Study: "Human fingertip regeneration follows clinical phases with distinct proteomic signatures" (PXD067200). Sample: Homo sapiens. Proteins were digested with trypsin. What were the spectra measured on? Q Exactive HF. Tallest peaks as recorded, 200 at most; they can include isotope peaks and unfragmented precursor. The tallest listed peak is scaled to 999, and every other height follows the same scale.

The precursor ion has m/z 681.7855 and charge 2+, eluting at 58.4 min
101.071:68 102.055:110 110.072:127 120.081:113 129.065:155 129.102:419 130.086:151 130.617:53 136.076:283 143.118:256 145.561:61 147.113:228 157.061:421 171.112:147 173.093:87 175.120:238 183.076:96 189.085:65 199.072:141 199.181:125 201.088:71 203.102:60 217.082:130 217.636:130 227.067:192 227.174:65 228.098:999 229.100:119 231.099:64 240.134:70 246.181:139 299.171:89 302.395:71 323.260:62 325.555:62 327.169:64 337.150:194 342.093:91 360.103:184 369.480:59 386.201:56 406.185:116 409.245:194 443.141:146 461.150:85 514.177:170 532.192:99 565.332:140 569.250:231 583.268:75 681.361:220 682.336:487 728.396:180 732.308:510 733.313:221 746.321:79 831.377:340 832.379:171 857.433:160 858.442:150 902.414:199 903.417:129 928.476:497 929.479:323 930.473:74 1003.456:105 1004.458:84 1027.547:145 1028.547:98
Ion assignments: 175.120 y1; 406.185 y3; 569.250 y4; 732.308 y5; 831.377 y6; 902.414 y7; 1003.456 y8; 360.103 b3; 461.150 b4; 532.192 b5; 227.067 b2-H2O; 342.093 b3-H2O; 443.141 b4-H2O; 514.177 b5-H2O; 217.082 a2; 102.055 imm(E); 136.076 imm(Y); 733.313 y5 isotope; 832.379 y6 isotope; 903.417 y7 isotope; 1004.458 y8 isotope
Proposed peptide: [Formyl]-SEDTAVYYC[Carbamidomethyl]AR
Match confidence: 80%
Close rivals: other (prob. 20%)
Neutral mass: 1361.556 Da